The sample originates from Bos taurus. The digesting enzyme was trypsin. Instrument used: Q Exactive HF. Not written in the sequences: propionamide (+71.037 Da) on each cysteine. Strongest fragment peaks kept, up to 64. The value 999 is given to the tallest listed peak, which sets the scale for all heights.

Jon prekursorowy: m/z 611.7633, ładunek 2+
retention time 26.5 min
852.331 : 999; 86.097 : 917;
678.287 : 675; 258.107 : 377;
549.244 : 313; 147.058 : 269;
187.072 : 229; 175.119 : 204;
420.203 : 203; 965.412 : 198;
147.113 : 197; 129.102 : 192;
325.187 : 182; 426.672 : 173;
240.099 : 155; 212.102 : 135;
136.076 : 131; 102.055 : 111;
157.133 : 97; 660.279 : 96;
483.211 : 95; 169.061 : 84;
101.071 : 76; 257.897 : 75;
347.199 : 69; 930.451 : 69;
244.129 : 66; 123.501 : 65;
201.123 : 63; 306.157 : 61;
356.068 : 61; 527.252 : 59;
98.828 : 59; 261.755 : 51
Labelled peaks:
| m/z | ion |
|---|---|
| 175.119 | y1 |
| 306.157 | y2 |
| 420.203 | y3 |
| 549.244 | y4 |
| 678.287 | y5 |
| 852.331 | y6 |
| 426.672 | y6(2+) |
| 965.412 | y7 |
| 483.211 | y7(2+) |
| 187.072 | b2 |
| 258.107 | b3 |
| 660.279 | y5-H2O |
| 169.061 | b2-H2O |
| 240.099 | b3-H2O |
| 102.055 | a1 |
| 86.097 | Imm-L/I |
Possible sequences:
1. EGALCEENMR (prob. 99%)
Mods: only the fixed ones; Formula: C47H79N15O19S2; Theoretical neutral mass: 1221.5118 Da; Matched intensity: 72%; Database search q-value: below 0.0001; Observed mass: 1221.512 Da; Residues whose order the peaks leave open: E1-G2